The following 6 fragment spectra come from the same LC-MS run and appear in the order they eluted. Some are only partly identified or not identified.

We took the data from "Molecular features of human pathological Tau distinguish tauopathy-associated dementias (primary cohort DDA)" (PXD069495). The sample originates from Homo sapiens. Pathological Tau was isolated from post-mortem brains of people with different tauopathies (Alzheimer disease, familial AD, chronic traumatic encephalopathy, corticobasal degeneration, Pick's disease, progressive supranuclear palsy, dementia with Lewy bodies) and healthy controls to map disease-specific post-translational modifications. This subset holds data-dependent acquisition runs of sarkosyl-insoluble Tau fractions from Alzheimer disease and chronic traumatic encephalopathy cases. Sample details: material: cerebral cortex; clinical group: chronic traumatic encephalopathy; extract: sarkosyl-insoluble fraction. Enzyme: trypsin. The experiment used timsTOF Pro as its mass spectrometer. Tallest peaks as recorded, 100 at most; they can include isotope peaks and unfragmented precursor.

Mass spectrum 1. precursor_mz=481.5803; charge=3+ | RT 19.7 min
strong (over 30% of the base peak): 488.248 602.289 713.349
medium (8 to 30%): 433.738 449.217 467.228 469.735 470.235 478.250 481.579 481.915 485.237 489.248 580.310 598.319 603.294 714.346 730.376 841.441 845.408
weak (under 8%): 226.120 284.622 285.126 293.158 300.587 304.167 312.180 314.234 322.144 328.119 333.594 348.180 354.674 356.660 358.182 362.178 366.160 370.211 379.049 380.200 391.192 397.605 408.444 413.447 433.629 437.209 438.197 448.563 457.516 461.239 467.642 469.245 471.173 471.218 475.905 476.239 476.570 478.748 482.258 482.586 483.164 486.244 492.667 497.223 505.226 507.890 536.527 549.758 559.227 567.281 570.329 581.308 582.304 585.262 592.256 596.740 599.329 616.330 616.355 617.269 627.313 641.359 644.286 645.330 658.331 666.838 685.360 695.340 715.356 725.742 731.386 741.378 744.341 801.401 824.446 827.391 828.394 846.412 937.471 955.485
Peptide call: QS[-18.0106]LSSIDKNPSER
Posterior probability: 75%
Lower-ranked matches: QSLS[-18.0106]SIDKNPSER, 5%
Annotated peaks (first sequence): b(3)-H2O (293.158), y(2) (304.167), b(4)-H2O (380.200), y(3) (391.192), b(5)-H2O (467.228), b(9)-H2O²⁺ (469.245), b(9)-NH3²⁺ (469.735), y(4)-H2O (470.235), y(4)-NH3 (471.218), parent-NH3³⁺ (475.905), parent-NH3³⁺ isotope (476.239), parent-NH3³⁺ 2nd isotope (476.570), b(9)²⁺ (478.250), b(9)²⁺ isotope (478.748), parent³⁺ (481.579), parent³⁺ isotope (481.915), b(5) (485.237), b(5) isotope (486.244), y(4) (488.248), y(4) isotope (489.248), a(6) (570.329), b(6)-H2O (580.310), b(6)-H2O isotope (581.308), y(5)-NH3 (585.262), b(6) (598.319), y(5) (602.289), y(5) isotope (603.294), b(7)-H2O (695.340), b(7) (713.349), b(7) isotope (714.346), y(6) (730.376), y(6) isotope (731.386), y(7)-H2O (827.391), y(7)-NH3 (828.394), b(8) (841.441), y(7) (845.408), y(7) isotope (846.412), b(9)-H2O (937.471), b(9) (955.485)

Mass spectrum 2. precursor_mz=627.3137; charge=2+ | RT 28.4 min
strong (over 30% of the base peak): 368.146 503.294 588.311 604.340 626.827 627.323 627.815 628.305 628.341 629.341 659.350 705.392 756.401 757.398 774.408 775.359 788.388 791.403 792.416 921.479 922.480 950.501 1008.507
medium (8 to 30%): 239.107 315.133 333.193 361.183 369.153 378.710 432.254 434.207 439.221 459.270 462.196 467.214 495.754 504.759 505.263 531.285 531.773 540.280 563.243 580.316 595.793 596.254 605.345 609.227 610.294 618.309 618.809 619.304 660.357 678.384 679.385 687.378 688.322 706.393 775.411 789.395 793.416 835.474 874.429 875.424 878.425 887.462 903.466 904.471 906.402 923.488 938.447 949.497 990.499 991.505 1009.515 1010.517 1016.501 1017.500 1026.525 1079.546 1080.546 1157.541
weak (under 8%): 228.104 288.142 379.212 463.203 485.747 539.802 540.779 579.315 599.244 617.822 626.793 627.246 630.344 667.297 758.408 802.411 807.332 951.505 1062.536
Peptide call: SSASFST[-18.0106]TAVSAR
Posterior probability: 50%
Lower-ranked matches: SSASFS[-18.0106]TTAVSAR, 25%; SSAS[-18.0106]FSTTAVSAR, 5%
Annotated peaks (first sequence): b(4)-H2O (315.133), y(3) (333.193), y(4) (432.254), b(5)-H2O (462.196), b(5)-H2O isotope (463.203), y(10)-H2O²⁺ (495.754), y(5) (503.294), y(10)²⁺ (504.759), y(11)²⁺ (540.280), y(11)²⁺ isotope (540.779), y(6) (604.340), y(6) isotope (605.345), parent-H2O²⁺ (618.309), parent-H2O²⁺ isotope (618.809), y(7) (687.378), y(8)-H2O (756.401), y(8)-H2O isotope (757.398), y(8)-H2O 2nd isotope (758.408), y(8) (774.408), y(8) isotope (775.411), y(9)-H2O (903.466), y(9)-H2O isotope (904.471), y(9) (921.479), y(9) isotope (922.480), y(9) 2nd isotope (923.488), y(10)-H2O (990.499), y(10)-H2O isotope (991.505), y(10) (1008.507), y(10) isotope (1009.515), y(10) 2nd isotope (1010.517), y(11) (1079.546), y(11) isotope (1080.546)

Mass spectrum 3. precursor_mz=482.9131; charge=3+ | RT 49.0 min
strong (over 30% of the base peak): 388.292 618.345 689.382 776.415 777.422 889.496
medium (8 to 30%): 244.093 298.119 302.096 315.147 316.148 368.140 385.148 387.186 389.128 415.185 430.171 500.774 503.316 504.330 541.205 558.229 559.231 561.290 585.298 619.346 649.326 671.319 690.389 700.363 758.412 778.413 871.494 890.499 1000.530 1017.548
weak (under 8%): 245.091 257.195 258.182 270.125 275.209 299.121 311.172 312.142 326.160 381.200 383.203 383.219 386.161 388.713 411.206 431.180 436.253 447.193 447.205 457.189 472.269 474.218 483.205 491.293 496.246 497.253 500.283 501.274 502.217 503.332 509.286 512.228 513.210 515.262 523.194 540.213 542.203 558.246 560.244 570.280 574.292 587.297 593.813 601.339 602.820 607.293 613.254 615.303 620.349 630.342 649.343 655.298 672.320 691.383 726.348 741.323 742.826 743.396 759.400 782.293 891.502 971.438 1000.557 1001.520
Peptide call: N[+0.9840]QWQLSADDLKK
Posterior probability: 55%
Lower-ranked matches: NQ[+0.9840]WQLSADDLKK, 40%
Annotated peaks (first sequence): b(2) (244.093), y(2)-H2O (257.195), y(2)-NH3 (258.182), y(2) (275.209), int(ADD) (302.096), int(QW) (315.147), int(LSAD) (387.186), y(3) (388.292), y(7)²⁺ (388.713), int(SADD) (389.128), int(ADDL) (415.185), b(3) (430.171), y(8)-H2O²⁺ (436.253), y(9)-H2O²⁺ (500.283), y(9)-NH3²⁺ (500.774), y(9)-NH3²⁺ isotope (501.274), y(4) (503.316), y(9)²⁺ (509.286), int(WQLS) (515.262), b(4)-H2O (540.213), b(4)-NH3 (541.205), b(4)-NH3 isotope (542.203), b(4) (558.229), y(10)-NH3²⁺ (593.813), y(5) (618.345), y(5) isotope (619.346), y(5) 2nd isotope (620.349), b(5) (671.319), b(5) isotope (672.320), y(6) (689.382), y(6) isotope (690.389), b(6)-NH3 (741.323), y(7)-H2O (758.412), y(7)-NH3 (759.400), y(7) (776.415), y(7) isotope (777.422), y(8)-H2O (871.494), y(8) (889.496), y(8) isotope (890.499), y(8) 2nd isotope (891.502), y(9)-NH3 (1000.530), y(9) (1017.548)

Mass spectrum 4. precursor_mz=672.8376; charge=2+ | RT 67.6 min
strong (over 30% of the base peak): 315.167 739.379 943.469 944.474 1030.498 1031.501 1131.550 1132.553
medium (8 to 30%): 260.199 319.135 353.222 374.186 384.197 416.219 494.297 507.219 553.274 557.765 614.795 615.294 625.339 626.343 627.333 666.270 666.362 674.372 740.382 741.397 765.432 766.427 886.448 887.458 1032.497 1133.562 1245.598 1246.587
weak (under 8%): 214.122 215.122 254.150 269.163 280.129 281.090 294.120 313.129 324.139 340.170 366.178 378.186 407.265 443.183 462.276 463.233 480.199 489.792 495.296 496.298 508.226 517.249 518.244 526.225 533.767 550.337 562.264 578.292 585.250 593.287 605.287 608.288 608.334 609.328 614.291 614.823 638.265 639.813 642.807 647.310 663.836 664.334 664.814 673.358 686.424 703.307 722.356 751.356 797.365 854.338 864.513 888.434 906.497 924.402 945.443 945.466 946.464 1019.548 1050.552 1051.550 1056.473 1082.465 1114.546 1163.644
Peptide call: VNTSGFNMSFLK
Posterior probability: 99%
Annotated peaks: b(2) (214.122), y(2) (260.199), b(3) (315.167), y(3) (407.265), y(8)-H2O²⁺ (463.233), y(4) (494.297), y(10)-NH3²⁺ (557.765), y(11)-H2O²⁺ (614.291), y(11)-NH3²⁺ (614.795), y(11)-NH3²⁺ isotope (615.294), y(5) (625.339), y(5) isotope (626.343), parent-H2O²⁺ (663.836), parent-H2O²⁺ isotope (664.334), b(7)-NH3 (703.307), y(6)-NH3 (722.356), y(6) (739.379), y(6) isotope (740.382), y(7) (886.448), y(7) isotope (887.458), y(8) (943.469), y(8) isotope (944.474), y(9) (1030.498), y(9) isotope (1031.501), y(9) 2nd isotope (1032.497), y(10) (1131.550), y(10) isotope (1132.553), y(10) 2nd isotope (1133.562), y(11) (1245.598)

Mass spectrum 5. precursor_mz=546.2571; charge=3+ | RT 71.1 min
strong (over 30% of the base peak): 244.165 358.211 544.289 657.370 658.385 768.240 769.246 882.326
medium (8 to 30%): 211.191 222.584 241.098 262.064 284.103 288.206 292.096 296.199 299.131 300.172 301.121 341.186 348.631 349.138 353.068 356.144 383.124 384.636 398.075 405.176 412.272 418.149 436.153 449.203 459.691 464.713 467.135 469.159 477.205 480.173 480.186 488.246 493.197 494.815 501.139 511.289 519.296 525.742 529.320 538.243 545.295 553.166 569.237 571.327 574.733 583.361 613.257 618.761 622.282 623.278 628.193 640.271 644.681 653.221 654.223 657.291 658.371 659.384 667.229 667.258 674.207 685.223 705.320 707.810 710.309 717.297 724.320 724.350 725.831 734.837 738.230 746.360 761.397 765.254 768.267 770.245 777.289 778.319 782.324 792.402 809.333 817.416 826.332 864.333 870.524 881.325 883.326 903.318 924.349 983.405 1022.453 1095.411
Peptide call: VAVGSDADLVIWNPK plus an iron(III) ion in place of three protons (+52.911 Da), site not determined
Posterior probability: 90%
Annotated peaks: y(2) (244.165), y(3)-NH3 (341.186), y(3) (358.211), y(9)-H2O²⁺ (519.296), y(4) (544.289), y(4) isotope (545.295), b(7) (653.221), b(7) isotope (654.223), y(5) (657.370), y(5) isotope (658.371), b(8) (768.240), b(8) isotope (769.246), b(8) 2nd isotope (770.245), b(9) (881.325)

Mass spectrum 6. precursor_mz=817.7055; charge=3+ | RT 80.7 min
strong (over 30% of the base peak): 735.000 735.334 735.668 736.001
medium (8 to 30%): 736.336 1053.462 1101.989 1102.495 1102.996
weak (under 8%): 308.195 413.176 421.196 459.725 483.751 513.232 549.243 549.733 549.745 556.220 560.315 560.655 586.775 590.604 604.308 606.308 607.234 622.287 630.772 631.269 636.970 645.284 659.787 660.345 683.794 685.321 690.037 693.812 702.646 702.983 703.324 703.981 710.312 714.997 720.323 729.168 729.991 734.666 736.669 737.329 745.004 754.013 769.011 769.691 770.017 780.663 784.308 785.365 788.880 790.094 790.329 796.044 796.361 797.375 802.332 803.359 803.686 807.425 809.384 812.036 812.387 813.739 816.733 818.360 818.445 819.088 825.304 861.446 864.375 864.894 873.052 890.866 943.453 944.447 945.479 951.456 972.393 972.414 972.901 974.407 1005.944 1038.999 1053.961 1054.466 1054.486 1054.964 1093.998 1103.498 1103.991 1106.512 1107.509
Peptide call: FTPPLEDSC[+71.0371]FHYGFN[+0.9840]SNYLK
Posterior probability: 45%
Lower-ranked matches: FTPPLEDSC[+71.0371]FHYGFNSN[+0.9840]YLK, 35%
Annotated peaks (first sequence): y(10)²⁺ (622.287), y(17)³⁺ (702.646), y(17)³⁺ isotope (702.983), y(17)³⁺ 2nd isotope (703.324), y(18)³⁺ (735.000), y(18)³⁺ isotope (735.334), y(18)³⁺ 2nd isotope (735.668), y(18)³⁺ 3rd isotope (736.001), y(8) (943.453), y(17)²⁺ (1053.462), y(17)²⁺ isotope (1053.961), y(17)²⁺ 2nd isotope (1054.466), y(17)²⁺ 3rd isotope (1054.964), y(18)²⁺ (1101.989), y(18)²⁺ isotope (1102.495), y(18)²⁺ 2nd isotope (1102.996), y(18)²⁺ 3rd isotope (1103.498), y(9) (1106.512), y(9) isotope (1107.509)